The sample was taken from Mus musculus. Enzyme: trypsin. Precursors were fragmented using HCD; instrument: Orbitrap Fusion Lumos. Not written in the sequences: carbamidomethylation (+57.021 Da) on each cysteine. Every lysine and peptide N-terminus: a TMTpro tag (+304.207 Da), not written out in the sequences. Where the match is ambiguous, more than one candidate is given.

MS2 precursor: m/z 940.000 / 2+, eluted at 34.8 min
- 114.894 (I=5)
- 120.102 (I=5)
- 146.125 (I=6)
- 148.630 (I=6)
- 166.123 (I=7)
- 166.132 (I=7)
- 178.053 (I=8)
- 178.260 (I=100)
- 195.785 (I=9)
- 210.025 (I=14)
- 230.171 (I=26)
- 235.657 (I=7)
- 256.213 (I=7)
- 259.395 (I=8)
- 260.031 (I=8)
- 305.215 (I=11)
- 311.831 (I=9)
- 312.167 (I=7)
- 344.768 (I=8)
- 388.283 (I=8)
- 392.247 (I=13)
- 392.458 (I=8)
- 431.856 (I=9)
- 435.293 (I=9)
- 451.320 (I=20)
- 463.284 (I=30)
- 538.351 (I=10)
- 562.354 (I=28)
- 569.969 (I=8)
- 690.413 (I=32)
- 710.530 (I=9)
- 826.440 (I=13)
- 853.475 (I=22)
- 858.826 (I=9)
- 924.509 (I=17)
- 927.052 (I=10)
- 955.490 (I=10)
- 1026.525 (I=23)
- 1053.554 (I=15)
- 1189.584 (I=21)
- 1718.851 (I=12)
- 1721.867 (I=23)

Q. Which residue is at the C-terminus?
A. K, lysine.

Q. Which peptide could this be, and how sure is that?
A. SAVQYAECQSK - 0.99

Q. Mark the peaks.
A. {"y1": 451.320, "y2": 538.351, "y4": 826.440, "y5": 955.490, "y6": 1026.525, "y7": 1189.584, "b1": 392.247, "b2": 463.284, "b3": 562.354, "b4": 690.413, "b5": 853.475, "b6": 924.509, "b7": 1053.554, "a2": 435.293, "intact tag": 305.215}

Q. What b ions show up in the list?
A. b1, b2, b3, b4, b5, b6 and b7.

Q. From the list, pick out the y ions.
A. y1, y2, y4, y5, y6 and y7.

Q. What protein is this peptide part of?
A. Beta-mannosidase (Manba, Q8K2I4), residues 146 to 156.